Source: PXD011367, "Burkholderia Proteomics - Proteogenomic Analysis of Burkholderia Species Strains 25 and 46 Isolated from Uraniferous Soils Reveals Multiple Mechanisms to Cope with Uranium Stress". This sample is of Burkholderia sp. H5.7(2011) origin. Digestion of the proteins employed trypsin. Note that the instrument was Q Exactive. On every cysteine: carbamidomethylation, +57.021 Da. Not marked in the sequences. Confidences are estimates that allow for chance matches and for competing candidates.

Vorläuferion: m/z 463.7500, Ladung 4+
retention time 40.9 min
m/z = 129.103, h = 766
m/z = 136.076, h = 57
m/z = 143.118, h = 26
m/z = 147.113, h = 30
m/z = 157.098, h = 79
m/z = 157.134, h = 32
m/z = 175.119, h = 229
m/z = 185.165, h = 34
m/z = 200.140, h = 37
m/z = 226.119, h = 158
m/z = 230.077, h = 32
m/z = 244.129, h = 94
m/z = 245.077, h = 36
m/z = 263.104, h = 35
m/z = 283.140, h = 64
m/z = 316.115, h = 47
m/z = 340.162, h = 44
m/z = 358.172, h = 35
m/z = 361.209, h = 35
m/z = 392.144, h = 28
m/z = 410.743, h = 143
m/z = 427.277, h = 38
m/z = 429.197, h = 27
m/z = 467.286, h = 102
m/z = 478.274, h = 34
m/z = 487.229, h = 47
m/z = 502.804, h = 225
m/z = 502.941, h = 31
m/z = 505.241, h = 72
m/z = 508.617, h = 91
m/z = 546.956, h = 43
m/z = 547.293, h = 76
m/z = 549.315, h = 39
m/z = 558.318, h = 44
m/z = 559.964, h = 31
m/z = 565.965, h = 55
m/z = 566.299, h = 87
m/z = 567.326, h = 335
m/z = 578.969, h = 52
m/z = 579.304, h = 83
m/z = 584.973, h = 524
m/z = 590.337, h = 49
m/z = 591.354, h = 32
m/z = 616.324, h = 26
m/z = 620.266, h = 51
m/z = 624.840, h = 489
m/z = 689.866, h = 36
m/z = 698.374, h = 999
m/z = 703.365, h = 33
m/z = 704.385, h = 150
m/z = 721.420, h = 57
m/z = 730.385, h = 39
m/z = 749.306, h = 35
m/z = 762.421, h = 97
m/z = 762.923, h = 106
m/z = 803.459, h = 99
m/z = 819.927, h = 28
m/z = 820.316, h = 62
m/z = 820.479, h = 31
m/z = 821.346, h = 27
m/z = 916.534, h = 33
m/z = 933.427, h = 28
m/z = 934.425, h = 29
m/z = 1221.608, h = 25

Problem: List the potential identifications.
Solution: {"VGGDKFDEAIVNYIRR": "99%"}

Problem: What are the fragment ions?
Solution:
- a2, 129.10
- Y immonium, 136.08
- b2, 157.10
- y1, 175.12
- int(GGD), 230.08
- int(DK), 244.13
- int(DE), 245.08
- int(FD), 263.10
- int(DEA), 316.12
- int(GGDK), 358.17
- y5²⁺, 361.21
- int(FDE), 392.14
- y6²⁺, 410.74
- y3-NH3, 427.28
- int(DEAI), 429.20
- y7²⁺, 467.29
- y8²⁺, 502.80
- y12³⁺, 508.62
- y13³⁺, 546.96
- y13³⁺ M+1, 547.29
- y9-H2O²⁺, 558.32
- b15³⁺, 559.96
- y14³⁺, 565.97
- y14³⁺ M+1, 566.30
- y9²⁺, 567.33
- y15³⁺, 584.97
- y4-NH3, 590.34
- y10-NH3²⁺, 616.32
- y10²⁺, 624.84
- y11-NH3²⁺, 689.87
- y11²⁺, 698.37
- y5-NH3, 704.39
- y12²⁺, 762.42
- y12²⁺ M+1, 762.92
- y6-NH3, 803.46
- y13²⁺, 819.93
- y6, 820.48
- y7-NH3, 916.53